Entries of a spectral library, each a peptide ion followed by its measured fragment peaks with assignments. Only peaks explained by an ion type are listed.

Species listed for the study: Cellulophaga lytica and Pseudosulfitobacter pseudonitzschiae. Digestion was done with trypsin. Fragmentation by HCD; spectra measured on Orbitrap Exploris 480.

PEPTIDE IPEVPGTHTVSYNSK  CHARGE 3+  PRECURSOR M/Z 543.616
110.071 14 imm H
129.102 24 y1-H2O
130.086 7 y1-NH3
136.076 5 imm Y
147.113 15 y1
183.150 14 a2
199.108 20 int. PE-CO
201.124 8 int. TV
211.144 11 b2
227.103 64 int. PE
234.145 8 y2
326.171 30 int. PEV
340.187 4 b3
348.189 4 y3
393.188 4 int. PGTH
468.233 8 y8++
505.920 58 y14+++
511.249 4 y4
547.267 6 y10++
586.789 29 y11-H2O++
593.303 3 int. PGTHTV
595.794 100 y11++
598.283 15 y5
636.325 9 y12-H2O++
636.827 9 y12-H2O++ isotope
645.326 30 y12++
694.371 5 b7
697.352 13 y6
700.842 5 y13-H2O++
701.345 8 y13-H2O++ isotope
709.851 9 y13++
758.373 12 y14++
798.399 19 y7
935.461 8 y8
1093.528 3 y10
1172.574 4 y11-H2O
1190.580 28 y11
Confidence in the match: 99%